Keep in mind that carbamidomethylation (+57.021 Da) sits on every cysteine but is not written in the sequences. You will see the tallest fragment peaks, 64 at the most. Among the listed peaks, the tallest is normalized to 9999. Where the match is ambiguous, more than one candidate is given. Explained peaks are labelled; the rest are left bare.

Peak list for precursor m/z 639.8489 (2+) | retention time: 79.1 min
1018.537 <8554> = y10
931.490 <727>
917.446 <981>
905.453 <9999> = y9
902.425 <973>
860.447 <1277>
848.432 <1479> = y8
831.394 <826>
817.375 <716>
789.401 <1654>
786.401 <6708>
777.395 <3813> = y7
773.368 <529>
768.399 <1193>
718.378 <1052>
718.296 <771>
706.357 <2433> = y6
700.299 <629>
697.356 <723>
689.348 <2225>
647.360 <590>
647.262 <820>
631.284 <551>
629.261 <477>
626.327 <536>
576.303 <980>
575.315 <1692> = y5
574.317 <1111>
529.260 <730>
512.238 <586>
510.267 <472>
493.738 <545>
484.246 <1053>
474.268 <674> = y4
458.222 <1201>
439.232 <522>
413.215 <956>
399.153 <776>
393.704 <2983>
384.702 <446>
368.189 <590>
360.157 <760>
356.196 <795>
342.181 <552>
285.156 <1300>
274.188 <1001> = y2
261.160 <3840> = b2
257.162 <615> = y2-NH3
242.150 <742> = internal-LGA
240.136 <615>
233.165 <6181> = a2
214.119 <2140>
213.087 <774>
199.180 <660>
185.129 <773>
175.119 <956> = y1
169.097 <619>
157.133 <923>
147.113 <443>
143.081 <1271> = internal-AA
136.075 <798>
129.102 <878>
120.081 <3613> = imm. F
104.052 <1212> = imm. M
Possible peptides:
- FLLGAAMTAEVR - almost certain, 99%
Formula: C57H95N15O16S; Precursor mass error: +2.4 ppm; Intensity explained: 50%; Bond coverage: 9 of 11; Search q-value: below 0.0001; Taxon: Toxoplasma gondii; Measured neutral mass: 1277.683 Da

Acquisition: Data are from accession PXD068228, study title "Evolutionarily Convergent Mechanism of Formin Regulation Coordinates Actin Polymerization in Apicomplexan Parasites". The sample derives from Toxoplasma gondii ME49. Recorded for this sample: strain: ME49; extract: in-gel tryptic digest. Digest: trypsin. Spectrometer: Orbitrap Eclipse.